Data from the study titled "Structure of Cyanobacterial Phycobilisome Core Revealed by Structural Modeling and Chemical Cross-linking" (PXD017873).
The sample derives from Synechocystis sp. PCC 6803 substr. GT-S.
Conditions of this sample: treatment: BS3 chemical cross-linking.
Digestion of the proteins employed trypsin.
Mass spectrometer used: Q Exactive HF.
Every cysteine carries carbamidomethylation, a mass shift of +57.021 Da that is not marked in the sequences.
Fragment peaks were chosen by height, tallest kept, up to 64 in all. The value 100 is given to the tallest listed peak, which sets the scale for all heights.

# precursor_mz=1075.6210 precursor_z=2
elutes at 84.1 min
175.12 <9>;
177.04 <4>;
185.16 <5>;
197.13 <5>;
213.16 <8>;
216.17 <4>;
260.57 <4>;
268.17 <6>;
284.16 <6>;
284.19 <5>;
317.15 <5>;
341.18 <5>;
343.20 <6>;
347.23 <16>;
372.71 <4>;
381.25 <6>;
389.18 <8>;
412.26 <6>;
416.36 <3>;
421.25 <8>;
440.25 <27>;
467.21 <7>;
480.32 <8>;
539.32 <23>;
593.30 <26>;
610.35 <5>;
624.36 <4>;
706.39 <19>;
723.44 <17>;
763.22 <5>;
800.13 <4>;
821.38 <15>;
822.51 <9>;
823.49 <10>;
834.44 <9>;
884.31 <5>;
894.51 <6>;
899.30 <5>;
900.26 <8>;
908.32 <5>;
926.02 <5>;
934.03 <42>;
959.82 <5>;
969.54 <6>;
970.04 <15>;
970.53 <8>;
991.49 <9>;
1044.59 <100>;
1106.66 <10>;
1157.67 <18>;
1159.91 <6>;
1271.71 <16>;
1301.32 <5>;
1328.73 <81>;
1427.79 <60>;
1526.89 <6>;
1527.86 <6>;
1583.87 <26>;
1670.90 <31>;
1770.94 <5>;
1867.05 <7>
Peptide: VLAPVSGVVGNLPLQIGDFVR
P(correct): 99%
Not ruled out: -
Monoisotopic mass: 2149.2259 Da
Precursor mass error: +0.7 ppm
Explained intensity: 76%
Protein's organism: Synechocystis sp.
Peak labels: 175.12 y1, 185.16 a2, 197.13 internal PV, 213.16 b2, 268.17 internal APV, 284.16 internal PVS, 284.19 b3, 341.18 internal PVSG, 343.20 internal VSGV, 381.25 b4, 421.25 y3, 440.25 internal PVSGV, 480.32 b5, 539.32 internal PVSGVV, 593.30 y5, 624.36 b7, 706.39 y6, 723.44 b8, 822.51 b9, 834.44 y7, 934.03 y18^2, 969.54 y19^2, 1044.59 y9, 1106.66 b12, 1157.67 y10, 1271.71 y11, 1328.73 y12, 1427.79 y13, 1526.89 y14, 1583.87 y15, 1670.90 y16, 1867.05 y18